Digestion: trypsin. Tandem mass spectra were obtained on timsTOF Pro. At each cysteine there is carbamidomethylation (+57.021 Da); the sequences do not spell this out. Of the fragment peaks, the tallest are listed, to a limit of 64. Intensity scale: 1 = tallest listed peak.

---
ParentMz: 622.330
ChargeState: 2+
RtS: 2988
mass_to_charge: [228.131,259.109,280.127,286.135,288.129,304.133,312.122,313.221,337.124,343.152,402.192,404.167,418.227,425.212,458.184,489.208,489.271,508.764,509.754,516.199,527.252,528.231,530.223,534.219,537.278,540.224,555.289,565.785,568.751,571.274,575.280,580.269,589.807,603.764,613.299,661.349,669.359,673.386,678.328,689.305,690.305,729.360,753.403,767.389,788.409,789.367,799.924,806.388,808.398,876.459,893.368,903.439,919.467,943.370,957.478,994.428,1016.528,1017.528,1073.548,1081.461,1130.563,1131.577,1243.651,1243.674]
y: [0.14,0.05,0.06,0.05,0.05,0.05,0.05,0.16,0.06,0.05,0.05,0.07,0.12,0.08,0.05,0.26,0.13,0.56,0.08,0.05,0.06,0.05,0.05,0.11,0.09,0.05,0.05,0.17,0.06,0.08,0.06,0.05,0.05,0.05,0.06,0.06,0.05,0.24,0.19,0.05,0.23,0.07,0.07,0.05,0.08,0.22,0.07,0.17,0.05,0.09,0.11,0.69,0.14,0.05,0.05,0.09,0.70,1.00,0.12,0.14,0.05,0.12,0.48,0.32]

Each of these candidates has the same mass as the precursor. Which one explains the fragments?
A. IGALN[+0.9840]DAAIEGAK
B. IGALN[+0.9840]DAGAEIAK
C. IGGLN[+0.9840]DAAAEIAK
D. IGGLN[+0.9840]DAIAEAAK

D
The counts of b and y ions that match are 4 for A, 4 for B, 11 for C and 13 for D.

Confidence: 0.99
Peak identities:
ion	m/z
y10	1016.528
y9	903.439
y10^2	508.764
prec	1243.651
y7	673.386
y12^2	565.785
b3	228.131
y5	489.271
y4	418.227
y11	1073.548
y11^2	537.278
b6	571.274
y8	788.409
y12	1130.563